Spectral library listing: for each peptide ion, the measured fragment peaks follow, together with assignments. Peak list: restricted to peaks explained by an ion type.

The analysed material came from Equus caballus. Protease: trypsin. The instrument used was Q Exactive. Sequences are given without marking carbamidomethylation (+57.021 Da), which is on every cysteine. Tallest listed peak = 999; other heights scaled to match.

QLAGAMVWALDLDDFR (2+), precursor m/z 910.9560
175.119	177	y1
214.155	353	a2
224.139	135	b2-H2O
242.149	167	b2
296.160	189	b3-NH3
322.187	999	y2
353.182	368	b4-NH3
424.219	430	b5-NH3
437.215	261	y3
665.325	348	y5
964.472	248	y8
1150.550	390	y9
1249.615	168	y10
Certainty: near certain